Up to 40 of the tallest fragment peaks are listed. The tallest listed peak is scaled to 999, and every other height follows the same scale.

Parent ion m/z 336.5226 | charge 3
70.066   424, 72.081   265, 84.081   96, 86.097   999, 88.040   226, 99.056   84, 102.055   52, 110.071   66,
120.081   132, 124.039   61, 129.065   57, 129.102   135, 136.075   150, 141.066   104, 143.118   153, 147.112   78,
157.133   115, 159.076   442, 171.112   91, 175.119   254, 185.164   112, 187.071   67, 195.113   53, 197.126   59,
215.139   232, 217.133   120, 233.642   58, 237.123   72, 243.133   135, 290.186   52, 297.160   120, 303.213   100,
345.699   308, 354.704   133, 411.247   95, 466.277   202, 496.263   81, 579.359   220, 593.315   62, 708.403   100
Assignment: DALEIYKR
Certainty: strong
Formula: C45H74N12O14; Theoretical neutral mass: 1006.5447 Da; Matched intensity: 62%; Bonds covered: 6 of 7; Order not shown by the fragments: D1-A2
Assigned peaks: imm(K-NH3) 84.081, imm(L/I) 86.097, a1+ 88.040, imm(E) 102.055, imm(Y) 136.075, a2+ 159.076, y1+ 175.119, b2+ 187.071, internal LE-CO 215.139, y3++ 233.642, internal LE 243.133, y4++ 290.186, y2+ 303.213, y5-H2O++ 345.699, y5++ 354.704, y6++ 411.247, y3+ 466.277, y4+ 579.359, y5+ 708.403

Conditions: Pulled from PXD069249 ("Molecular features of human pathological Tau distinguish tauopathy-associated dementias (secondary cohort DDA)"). This sample is of Homo sapiens origin. Recorded for this sample: material: brain tissue, Brodmann area 39; extract: sarkosyl-insoluble fraction; clinical group: progressive supranuclear palsy. Proteins were subjected to digestion with trypsin. Instrument and fragmentation method: Q Exactive HF, HCD.